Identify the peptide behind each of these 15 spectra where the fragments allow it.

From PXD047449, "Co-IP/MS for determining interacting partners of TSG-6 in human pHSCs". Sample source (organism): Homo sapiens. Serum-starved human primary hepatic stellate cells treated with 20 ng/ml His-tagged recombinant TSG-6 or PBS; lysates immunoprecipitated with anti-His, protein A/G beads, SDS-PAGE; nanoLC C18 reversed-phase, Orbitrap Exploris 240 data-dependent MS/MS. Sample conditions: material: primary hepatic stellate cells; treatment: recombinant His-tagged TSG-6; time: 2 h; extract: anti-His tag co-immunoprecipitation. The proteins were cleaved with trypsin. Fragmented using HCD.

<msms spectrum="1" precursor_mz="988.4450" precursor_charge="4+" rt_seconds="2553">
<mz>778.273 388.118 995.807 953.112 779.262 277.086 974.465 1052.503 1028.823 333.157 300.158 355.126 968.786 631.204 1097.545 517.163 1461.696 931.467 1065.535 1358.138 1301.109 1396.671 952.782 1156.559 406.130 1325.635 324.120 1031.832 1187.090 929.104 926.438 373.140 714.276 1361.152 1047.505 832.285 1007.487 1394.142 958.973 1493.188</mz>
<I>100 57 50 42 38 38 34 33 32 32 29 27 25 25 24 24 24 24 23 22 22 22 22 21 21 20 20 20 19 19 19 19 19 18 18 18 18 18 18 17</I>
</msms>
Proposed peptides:
  EM(+15.99)EENFAVEAANYQDTIGRLQDEIQNM(+31.99)KEEMAR: 25%
  EM(+15.99)EENFAVEAANYQDTIGRLQDEIQNMKEEM(+31.99)AR: 10%
The peaks do not settle the modification site.
Peak annotations for the first candidate: 277.086: b2; 300.158: internal AVE; 333.157: internal NFA; 355.126: internal EEN-H2O; 373.140: internal EEN; 388.118: b3-H2O; 406.130: b3; 517.163: b4-H2O; 631.204: b5-H2O; 778.273: b6-H2O; 779.262: b6-NH3; 929.104: y23³⁺; 952.782: y24³⁺; 953.112: y24³⁺ M+1; 995.807: y25³⁺; 1028.823: y26³⁺; 1052.503: y27³⁺; 1097.545: y18²⁺; 1493.188: y25²⁺

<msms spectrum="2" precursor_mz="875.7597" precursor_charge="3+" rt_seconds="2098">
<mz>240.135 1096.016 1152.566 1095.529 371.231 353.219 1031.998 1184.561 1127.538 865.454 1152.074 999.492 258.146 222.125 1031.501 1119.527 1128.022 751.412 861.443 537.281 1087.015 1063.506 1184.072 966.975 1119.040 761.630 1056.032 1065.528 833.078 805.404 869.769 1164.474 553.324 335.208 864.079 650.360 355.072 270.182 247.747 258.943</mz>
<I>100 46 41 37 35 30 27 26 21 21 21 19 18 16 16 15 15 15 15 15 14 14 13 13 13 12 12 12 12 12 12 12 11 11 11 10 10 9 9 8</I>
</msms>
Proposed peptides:
  EKLQEEM(+15.99)LQREEAENTLQSFR selected as M+1: 45%
  EKLQ(+0.98)EEM(+15.99)LQREEAENTLQSFR: 25%
  EKLQEEM(+15.99)LQ(+0.98)REEAENTLQSFR: 20%
Peak annotations for the first candidate: 240.135: b2-H2O; 258.146: b2; 353.219: b3-H2O; 371.231: b3; 537.281: y4; 650.360: y5; 751.412: y6; 865.454: y7; 869.769: prec-NH3³⁺; 999.492: b8-H2O; 1031.501: y17-CH4SO²⁺; 1031.998: y17-CH4SO²⁺ M+1; 1063.506: y17²⁺; 1065.528: y9; 1095.529: y18-CH4SO²⁺; 1127.538: y18²⁺; 1152.074: y19-CH4SO²⁺; 1184.072: y19²⁺

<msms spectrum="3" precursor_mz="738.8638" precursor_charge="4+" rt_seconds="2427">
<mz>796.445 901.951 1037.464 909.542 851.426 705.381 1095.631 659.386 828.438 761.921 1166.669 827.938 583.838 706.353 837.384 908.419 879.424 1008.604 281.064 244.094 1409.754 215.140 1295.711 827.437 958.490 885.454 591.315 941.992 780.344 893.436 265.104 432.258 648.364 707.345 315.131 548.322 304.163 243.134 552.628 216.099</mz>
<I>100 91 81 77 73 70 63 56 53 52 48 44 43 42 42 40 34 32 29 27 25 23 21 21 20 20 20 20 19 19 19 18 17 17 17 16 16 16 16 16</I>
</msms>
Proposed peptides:
  FSKVEDMAELTC(+47.98)LNEASVLHNLRER: 35%
Peak annotations: 304.163: y2; 315.131: internal NEA; 591.315: b5; 837.384: b7; 851.426: y14²⁺; 893.436: y15-NH3²⁺; 901.951: y15²⁺; 908.419: b8; 958.490: y16²⁺; 1037.464: b9

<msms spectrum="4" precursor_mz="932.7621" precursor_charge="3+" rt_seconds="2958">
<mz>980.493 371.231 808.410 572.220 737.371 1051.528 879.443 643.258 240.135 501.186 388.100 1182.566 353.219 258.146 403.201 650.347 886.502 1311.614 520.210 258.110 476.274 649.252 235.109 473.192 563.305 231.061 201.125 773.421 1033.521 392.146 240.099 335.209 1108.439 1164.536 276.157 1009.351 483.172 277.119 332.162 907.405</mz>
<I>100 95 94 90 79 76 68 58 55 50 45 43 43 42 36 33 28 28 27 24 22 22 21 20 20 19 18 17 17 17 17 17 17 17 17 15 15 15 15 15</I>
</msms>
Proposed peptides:
  EKLCYVALDFEQEM(+15.99)AMAASSSSLEK: 50%
  EKLCYVALDFEQEMAM(+15.99)AASSSSLEK: 35%
The peaks do not settle the modification site.
Peak annotations for the first candidate: 201.125: internal SL; 240.099: internal EQ-H2O; 240.135: b2-H2O; 258.110: internal EQ; 258.146: b2; 276.157: y2; 277.119: internal FE; 353.219: b3-H2O; 371.231: b3; 392.146: internal DFE; 476.274: y4; 520.210: internal DFEQ; 563.305: y5; 650.347: y6; 737.371: y7; 808.410: y8; 879.443: y9

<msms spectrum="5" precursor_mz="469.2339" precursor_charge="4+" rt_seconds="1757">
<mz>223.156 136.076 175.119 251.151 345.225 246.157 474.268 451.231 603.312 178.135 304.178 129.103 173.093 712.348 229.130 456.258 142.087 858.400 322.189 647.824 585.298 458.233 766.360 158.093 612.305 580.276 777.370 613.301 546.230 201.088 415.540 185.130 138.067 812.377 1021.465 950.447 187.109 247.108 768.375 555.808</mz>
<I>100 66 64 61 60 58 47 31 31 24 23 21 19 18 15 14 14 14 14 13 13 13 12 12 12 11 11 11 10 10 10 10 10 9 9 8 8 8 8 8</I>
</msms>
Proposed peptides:
  HIAEEADRK(+58.01)YEEVAR: 70%
Peak annotations: 136.076: immonium Y; 158.093: y1-NH3; 173.093: internal AE-CO; 175.119: y1; 185.130: internal IA; 201.088: internal AE; 223.156: a2; 229.130: y2-NH3; 246.157: y2; 251.151: b2; 304.178: b3-H2O; 322.189: b3; 345.225: y3; 451.231: b4; 456.258: y4-H2O; 474.268: y4; 580.276: b5; 585.298: y5-H2O; 603.312: y5; 612.305: y9²⁺; 647.824: y10²⁺; 712.348: y11²⁺; 812.377: y13²⁺

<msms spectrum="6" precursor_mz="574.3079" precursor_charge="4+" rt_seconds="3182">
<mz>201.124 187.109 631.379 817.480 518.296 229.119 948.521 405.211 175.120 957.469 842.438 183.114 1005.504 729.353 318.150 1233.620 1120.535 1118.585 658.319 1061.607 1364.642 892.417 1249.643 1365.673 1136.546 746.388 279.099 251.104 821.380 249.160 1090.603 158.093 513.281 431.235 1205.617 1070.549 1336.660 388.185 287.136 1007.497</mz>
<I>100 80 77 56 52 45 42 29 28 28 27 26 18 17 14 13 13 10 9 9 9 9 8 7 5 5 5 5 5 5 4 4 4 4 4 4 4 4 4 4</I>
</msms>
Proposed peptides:
  LDLAGRDLTDYLMK(+58.01)ILTER: 75%
Peak annotations: 158.093: y1-NH3; 175.120: y1; 201.124: a2; 229.119: b2; 251.104: internal DY-CO; 279.099: internal DY; 287.136: y2-NH3; 318.150: internal MK(+58.01); 388.185: y3-NH3; 405.211: y3; 431.235: internal LMK(+58.01); 518.296: y4; 631.379: y5; 817.480: y6; 948.521: y7; 1061.607: y8; 1070.549: b10; 1205.617: a11; 1233.620: b11

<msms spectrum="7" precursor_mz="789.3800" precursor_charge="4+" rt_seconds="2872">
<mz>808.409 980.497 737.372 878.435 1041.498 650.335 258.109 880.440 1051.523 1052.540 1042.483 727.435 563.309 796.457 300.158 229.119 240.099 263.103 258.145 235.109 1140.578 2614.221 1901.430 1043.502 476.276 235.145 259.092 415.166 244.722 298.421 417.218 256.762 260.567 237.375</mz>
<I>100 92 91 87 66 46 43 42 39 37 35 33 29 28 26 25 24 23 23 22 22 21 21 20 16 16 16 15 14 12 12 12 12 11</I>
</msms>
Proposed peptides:
  DIKEKLC(+47.98)YVALDFEQEMATAASSSSLEK: 35%
Peak annotations: 229.119: b2; 235.109: internal DF-CO; 240.099: internal EQ-H2O; 258.109: internal EQ; 258.145: y2-H2O; 263.103: internal DF; 300.158: internal ALD; 476.276: y4; 563.309: y5; 650.335: y6; 727.435: b6; 737.372: y7; 808.409: y8; 878.435: b7; 980.497: y10; 1041.498: b8; 1043.502: b17-H2O²⁺; 1051.523: y11; 1140.578: b9

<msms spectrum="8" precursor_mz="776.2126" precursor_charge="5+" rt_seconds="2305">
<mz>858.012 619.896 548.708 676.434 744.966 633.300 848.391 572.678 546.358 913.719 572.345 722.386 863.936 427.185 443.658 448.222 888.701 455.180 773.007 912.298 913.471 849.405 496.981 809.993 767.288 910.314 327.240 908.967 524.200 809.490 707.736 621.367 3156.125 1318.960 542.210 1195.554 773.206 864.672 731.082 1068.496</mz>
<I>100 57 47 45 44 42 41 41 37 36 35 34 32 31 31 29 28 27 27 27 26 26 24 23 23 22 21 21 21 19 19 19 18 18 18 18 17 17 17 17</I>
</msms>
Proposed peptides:
  VVVC(+71.04)DNGTGFVKC(+71.04)GYAGSNFPEHIFPALVGRPIIR selected as M+2: 45%
  VVVC(+71.04)DN(+0.98)GTGFVKC(+71.04)GYAGSNFPEHIFPALVGRPIIR selected as M+1: 10%
Deamidation and a 13C precursor both add about 1 Da.
Peak annotations for the first candidate: 496.981: y13³⁺; 546.358: y10²⁺; 572.345: y15³⁺; 572.678: y15³⁺ M+1; 619.896: y11²⁺; 621.367: y16³⁺; 676.434: y12²⁺; 731.082: y20³⁺; 744.966: y13²⁺; 809.490: y14²⁺; 809.993: y14²⁺ M+1; 858.012: y15²⁺

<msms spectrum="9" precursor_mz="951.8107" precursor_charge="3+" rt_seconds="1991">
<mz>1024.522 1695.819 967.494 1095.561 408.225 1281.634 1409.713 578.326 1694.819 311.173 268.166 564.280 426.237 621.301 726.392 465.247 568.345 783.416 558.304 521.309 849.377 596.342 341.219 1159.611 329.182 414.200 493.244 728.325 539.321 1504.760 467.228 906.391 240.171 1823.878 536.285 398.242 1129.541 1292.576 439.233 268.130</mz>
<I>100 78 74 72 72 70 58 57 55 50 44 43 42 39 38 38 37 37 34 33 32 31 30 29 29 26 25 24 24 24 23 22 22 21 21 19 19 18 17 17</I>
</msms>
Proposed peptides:
  GLTGPIGPP(+15.99)GPAGAPGDKGESGPSGPAGPTGAR: 35%
Peak annotations: 268.130: internal GPP(+15.99); 268.166: internal GPI; 311.173: b4-H2O; 329.182: b4; 398.242: a5; 408.225: b5-H2O; 426.237: b5; 467.228: internal P(+15.99)GPAGA; 493.244: internal PP(+15.99)GPAG; 521.309: b6-H2O; 539.321: b6; 558.304: y6; 568.345: a7; 578.326: b7-H2O; 596.342: b7; 726.392: y8; 783.416: y9; 967.494: y11; 1024.522: y12; 1129.541: y26²⁺; 1159.611: b14; 1694.819: y19; 1695.819: y19 M+1

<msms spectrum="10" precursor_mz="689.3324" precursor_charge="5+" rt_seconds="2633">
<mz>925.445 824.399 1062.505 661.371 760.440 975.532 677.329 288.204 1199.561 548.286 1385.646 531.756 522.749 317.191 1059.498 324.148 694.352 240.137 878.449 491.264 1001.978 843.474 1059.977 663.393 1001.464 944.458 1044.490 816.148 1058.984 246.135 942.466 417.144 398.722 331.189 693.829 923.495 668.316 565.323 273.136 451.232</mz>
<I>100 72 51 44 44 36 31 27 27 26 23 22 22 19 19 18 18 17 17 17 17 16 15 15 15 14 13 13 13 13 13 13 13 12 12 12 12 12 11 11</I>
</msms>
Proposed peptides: not identified

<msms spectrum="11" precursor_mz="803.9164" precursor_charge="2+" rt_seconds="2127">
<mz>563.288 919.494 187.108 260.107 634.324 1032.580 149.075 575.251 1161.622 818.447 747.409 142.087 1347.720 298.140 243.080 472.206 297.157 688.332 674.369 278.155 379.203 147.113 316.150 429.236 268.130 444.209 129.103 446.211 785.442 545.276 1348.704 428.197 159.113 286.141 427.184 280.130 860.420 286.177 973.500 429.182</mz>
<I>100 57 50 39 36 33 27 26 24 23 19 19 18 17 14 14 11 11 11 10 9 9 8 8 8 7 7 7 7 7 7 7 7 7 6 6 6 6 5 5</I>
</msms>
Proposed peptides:
  MQK(+58.01)EITALAPSTMK: 75%
Peak annotations: 129.103: y1-H2O; 147.113: y1; 243.080: b2-NH3; 260.107: b2; 268.130: internal PST-H2O; 278.155: y2; 286.141: internal PST; 286.177: internal ITA; 298.140: internal K(+58.01)E-H2O; 316.150: internal K(+58.01)E; 379.203: y3; 428.197: b3-H2O; 429.182: b3-NH3; 429.236: internal K(+58.01)EI; 444.209: internal QK(+58.01)E; 446.211: b3; 545.276: y5-H2O; 563.288: y5; 575.251: b4; 634.324: y6; 674.369: y12²⁺; 688.332: b5; 747.409: y7; 818.447: y8; 860.420: b7; 919.494: y9; 973.500: b8; 1032.580: y10; 1161.622: y11; 1347.720: y12

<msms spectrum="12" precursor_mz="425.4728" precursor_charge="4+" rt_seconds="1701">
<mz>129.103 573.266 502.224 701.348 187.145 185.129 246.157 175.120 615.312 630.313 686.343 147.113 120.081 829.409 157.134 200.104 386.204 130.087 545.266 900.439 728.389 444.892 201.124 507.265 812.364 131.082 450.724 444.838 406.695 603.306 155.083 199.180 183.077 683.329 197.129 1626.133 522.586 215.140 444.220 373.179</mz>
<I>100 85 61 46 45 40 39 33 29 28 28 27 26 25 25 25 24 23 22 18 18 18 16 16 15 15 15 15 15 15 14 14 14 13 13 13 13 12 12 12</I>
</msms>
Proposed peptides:
  ASREEILAQAKEN(-17.03)EK: 70%
Peak annotations: 129.103: y1-H2O; 130.087: y1-NH3; 131.082: a2; 147.113: y1; 157.134: internal LA-CO; 185.129: internal LA; 200.104: internal AQ; 373.179: y3; 406.695: y7-NH3²⁺; 444.220: b4; 450.724: y8²⁺; 502.224: y4; 507.265: y9²⁺; 545.266: a5; 573.266: b5; 630.313: y5; 683.329: y6-H2O; 686.343: b6; 701.348: y6; 812.364: y7-NH3; 829.409: y7; 900.439: y8

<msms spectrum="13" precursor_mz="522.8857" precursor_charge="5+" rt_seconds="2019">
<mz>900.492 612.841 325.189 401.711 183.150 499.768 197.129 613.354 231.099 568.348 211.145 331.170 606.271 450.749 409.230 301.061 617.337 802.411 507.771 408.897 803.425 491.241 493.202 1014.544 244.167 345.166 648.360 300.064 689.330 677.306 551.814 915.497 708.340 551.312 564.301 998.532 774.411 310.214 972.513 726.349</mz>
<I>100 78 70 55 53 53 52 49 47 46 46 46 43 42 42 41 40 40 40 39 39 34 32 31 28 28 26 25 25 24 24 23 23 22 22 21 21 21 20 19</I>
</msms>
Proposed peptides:
  VAPEEHPVLLTEAPLNPK(+58.01)ANREK: 40%
Peak annotations: 310.214: internal PVL; 325.189: internal PLN; 408.897: y10³⁺; 409.230: y10³⁺ M+1; 450.749: y7²⁺; 493.202: internal PEEH; 507.771: y8²⁺; 564.301: y9²⁺; 612.841: y10²⁺; 617.337: y5; 648.360: y11²⁺; 689.330: internal PEEHPV; 803.425: y6; 900.492: y7; 972.513: b9; 1014.544: y8

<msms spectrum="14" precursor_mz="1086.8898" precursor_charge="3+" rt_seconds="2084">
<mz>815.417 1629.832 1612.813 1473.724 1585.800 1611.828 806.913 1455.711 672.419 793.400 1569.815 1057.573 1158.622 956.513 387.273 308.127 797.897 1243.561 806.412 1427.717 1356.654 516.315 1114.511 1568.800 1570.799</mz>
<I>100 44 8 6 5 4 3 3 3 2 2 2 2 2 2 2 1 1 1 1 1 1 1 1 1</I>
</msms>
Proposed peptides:
  AISKDHLYGTLDPN(+0.98)TREWTDGLFTHVLR selected as M+2: 45%
  AISKDHLYGTLDPNTREWTDGLFTHVLR selected as M+3: 10%
Deamidation and a 13C precursor both add about 1 Da.
Peak annotations for the first candidate: 387.273: y3; 806.412: y13-H2O²⁺; 806.913: y13-NH3²⁺; 815.417: y13²⁺; 1057.573: y9; 1158.622: y10; 1455.711: y12-H2O; 1473.724: y12; 1611.828: y13-H2O; 1612.813: y13-NH3; 1629.832: y13

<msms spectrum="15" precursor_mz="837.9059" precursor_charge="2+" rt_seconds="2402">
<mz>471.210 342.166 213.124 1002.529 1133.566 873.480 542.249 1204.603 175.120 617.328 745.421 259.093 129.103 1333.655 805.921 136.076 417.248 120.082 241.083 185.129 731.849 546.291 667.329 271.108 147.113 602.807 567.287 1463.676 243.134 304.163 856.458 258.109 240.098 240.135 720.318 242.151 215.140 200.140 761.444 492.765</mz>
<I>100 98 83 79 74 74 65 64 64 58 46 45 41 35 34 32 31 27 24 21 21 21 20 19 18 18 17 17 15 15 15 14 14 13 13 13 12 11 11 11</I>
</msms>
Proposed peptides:
  (+27.99)-ALEEAMEQKAELER: 90%
Elemental formula: C69H115N19O27S; Precursor mass error: +2.5 ppm; Intensity explained: 83%
Peak annotations: 175.120: y1; 185.129: a2; 200.140: internal KA; 213.124: b2; 215.140: internal LE-CO; 240.098: internal EQ-H2O; 241.083: internal EE-H2O; 243.134: internal LE; 258.109: internal EQ; 259.093: internal EE; 304.163: y2; 342.166: b3; 417.248: y3; 471.210: b4; 492.765: y8-H2O²⁺; 542.249: b5; 546.291: y4; 567.287: y9²⁺; 602.807: y10²⁺; 617.328: y5; 667.329: y11²⁺; 731.849: y12²⁺; 745.421: y6; 856.458: y7-NH3; 873.480: y7; 1002.529: y8; 1133.566: y9; 1204.603: y10; 1333.655: y11